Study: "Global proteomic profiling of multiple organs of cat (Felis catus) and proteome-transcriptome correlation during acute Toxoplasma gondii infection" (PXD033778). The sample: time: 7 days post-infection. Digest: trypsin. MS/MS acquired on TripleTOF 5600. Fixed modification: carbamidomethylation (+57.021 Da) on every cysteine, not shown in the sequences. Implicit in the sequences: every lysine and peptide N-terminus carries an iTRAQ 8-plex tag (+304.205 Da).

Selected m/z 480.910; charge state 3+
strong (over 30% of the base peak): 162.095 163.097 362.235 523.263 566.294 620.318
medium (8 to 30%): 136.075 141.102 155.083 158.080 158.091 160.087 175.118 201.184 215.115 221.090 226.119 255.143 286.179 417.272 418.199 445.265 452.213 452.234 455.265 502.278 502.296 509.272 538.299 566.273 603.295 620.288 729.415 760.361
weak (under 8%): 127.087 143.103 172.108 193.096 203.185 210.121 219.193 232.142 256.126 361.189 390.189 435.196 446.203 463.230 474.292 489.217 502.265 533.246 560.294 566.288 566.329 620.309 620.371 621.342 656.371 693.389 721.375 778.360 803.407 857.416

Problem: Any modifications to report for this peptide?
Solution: Modified: yes (oxidation on M2).

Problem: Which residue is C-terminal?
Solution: Arginine, i.e. R.

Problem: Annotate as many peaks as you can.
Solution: y1 +R 175.12; y2 +G 232.14; y4 +GY 452.23; y5 +A 523.26; y6 +P 620.32; y7 +T 721.38; y7^2 361.19; b1 +G 362.24; b2 +M[Oxidation] 509.27; b3 +G 566.29; y1-17 158.09; y2-17 215.12; y4-17 435.20; y6-17 603.30; y8-18 760.36; y9-18 857.42; b3-64 502.30; b5-64 656.37; b6-18 803.41; a3 538.30; internal GP-28 127.09; internal GP 155.08; internal PAG 226.12; internal PAGYG 446.20; immonium Y 136.08

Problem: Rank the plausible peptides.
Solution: GM[Oxidation]GPGTPAGYGR (confidence 99%)